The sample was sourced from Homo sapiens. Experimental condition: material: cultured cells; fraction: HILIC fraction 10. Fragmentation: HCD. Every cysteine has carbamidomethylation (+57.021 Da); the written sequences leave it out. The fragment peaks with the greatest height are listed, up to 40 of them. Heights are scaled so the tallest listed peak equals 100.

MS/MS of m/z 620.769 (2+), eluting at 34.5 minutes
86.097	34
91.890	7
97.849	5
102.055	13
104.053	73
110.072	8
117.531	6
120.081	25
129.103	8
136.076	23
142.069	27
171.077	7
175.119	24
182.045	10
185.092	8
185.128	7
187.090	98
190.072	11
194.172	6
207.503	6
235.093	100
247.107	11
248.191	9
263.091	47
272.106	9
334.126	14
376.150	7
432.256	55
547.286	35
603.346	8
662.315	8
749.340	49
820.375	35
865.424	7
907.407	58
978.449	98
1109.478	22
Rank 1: MMASASDDGTVR (confidence 0.99)
PTMs: none
Formula: C47H81N15O20S2
Calculated mass: 1239.5224 Da
Protein: WD repeat-containing protein 26 (WDR26, Q9H7D7)
Protein's organism: Homo sapiens
Measured neutral mass: 1239.523 Da
Fragment matches: {"235.093": "a2", "978.449": "y10", "104.053": "immonium M", "907.407": "y9", "432.256": "y4", "749.340": "y7", "263.091": "b2", "820.375": "y8", "547.286": "y5", "175.119": "y1", "1109.478": "y11", "334.126": "b3", "662.315": "y6"}